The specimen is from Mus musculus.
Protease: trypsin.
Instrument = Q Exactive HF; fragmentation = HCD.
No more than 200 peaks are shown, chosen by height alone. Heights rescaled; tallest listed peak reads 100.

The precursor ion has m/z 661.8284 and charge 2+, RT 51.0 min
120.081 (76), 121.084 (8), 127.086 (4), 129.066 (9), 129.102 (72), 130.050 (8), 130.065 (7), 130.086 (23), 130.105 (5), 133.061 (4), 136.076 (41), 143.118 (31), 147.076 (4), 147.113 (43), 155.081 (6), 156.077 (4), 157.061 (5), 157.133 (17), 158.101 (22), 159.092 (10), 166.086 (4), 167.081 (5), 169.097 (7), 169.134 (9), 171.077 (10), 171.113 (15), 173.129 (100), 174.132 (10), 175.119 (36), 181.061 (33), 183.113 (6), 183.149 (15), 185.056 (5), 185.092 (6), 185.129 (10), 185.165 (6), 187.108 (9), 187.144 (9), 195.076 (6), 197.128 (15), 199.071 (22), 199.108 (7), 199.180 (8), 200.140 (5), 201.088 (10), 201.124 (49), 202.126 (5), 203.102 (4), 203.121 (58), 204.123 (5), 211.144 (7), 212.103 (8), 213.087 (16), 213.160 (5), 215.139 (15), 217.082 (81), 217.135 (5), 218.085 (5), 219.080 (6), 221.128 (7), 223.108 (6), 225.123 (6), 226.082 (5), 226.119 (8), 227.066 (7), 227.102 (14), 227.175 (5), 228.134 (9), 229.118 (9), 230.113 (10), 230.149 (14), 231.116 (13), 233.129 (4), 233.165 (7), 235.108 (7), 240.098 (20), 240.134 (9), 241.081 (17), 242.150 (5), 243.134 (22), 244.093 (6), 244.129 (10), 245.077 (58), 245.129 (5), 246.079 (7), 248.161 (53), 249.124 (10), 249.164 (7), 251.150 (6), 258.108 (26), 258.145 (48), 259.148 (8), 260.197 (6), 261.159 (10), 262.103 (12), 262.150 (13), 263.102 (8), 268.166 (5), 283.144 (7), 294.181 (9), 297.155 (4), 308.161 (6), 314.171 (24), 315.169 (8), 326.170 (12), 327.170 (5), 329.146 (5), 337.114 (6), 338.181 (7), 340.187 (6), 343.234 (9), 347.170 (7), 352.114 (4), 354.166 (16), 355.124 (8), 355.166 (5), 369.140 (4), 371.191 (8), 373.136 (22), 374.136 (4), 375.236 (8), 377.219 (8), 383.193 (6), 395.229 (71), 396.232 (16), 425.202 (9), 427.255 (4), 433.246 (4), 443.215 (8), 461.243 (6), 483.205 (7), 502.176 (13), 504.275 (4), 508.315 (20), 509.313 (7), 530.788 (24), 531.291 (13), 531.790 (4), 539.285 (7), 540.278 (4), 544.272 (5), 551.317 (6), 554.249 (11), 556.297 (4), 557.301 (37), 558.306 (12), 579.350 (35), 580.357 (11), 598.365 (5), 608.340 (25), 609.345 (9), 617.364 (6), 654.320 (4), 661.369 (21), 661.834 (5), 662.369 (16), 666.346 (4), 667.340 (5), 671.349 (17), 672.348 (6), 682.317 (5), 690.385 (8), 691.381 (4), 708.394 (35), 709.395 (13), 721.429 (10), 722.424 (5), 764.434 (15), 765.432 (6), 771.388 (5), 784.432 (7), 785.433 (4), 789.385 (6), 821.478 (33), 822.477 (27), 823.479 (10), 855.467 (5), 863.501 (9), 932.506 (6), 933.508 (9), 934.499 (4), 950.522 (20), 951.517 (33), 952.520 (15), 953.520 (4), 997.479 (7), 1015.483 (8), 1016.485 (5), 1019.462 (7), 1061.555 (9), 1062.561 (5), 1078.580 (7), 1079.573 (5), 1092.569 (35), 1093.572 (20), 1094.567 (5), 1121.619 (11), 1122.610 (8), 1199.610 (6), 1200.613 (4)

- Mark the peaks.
  147.11 (y1 +K), 248.16 (y2 +T), 395.23 (y3 +F), 508.32 (y4 +L), 579.35 (y5 +A), 708.39 (y6 +E), 821.48 (y7 +L), 950.52 (y8 +E), 1078.58 (y9 +Q), 245.08 (b2 +DE), 373.14 (b3 +Q), 502.18 (b4 +E), 129.10 (y1-H2O), 130.09 (y1-NH3), 230.15 (y2-H2O), 377.22 (y3-H2O), 690.39 (y6-H2O), 932.51 (y8-H2O), 1061.56 (y9-NH3), 530.79 (y9-H2O²⁺), 227.07 (b2-H2O), 355.12 (b3-H2O), 217.08 (a2), 314.17 (internal-LEA), 371.19 (internal-QEL), 427.26 (internal-LEAL), 433.25 (internal-ALFT), 443.22 (internal-ELEA), 461.24 (internal-EALF), 120.08 (immonium F), 121.08 (immonium F 13C), 218.09 (a2 13C), 246.08 (b2 13C), 249.16 (y2 13C), 374.14 (b3 13C), 396.23 (y3 13C), 531.29 (y9-H2O²⁺ 13C), 531.79 (y9-H2O²⁺ 13C2), 580.36 (y5 13C), 709.40 (y6 13C), 822.48 (y7 13C), 823.48 (y7 13C2), 1062.56 (y9-NH3 13C)

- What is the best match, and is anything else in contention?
    DEQELEALFTK: 99%

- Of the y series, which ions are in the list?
  y1, y2, y3, y4, y5, y6, y7, y8 and y9.

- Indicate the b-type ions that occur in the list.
  b2, b3 and b4.

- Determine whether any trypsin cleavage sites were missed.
  No site was missed.